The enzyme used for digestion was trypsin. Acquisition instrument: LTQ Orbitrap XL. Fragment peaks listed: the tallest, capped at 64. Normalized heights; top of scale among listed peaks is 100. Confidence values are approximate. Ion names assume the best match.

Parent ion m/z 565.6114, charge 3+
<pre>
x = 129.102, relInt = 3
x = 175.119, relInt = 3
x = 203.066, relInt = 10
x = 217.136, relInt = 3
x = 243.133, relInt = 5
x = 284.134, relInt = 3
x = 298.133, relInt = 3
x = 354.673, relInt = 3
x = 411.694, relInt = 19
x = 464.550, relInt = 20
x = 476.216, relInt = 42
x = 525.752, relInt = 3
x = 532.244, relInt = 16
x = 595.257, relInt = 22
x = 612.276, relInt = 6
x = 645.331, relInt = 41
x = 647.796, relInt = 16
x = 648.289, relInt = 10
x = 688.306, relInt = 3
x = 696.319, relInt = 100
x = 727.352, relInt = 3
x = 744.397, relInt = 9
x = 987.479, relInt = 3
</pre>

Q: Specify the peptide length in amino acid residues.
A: A total of 14 residues.

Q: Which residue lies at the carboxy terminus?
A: R = arginine.

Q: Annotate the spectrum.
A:
| m/z | ion |
|---|---|
| 175.119 | y1 |
| 532.244 | y4 |
| 645.331 | y5 |
| 744.397 | y6 |
| 987.479 | y8 |
| 595.257 | b5 |
| 298.133 | b5++ |
| 354.673 | b6++ |
| 411.694 | b7++ |
| 476.216 | b8++ |
| 525.752 | b9++ |
| 243.133 | IE internal |

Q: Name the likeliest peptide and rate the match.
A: {"DGREHLNEVIENNR": "99%"}

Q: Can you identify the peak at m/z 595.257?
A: The peak at m/z 595.257 is b5: the first 5 residues (DGREH), charge 1+.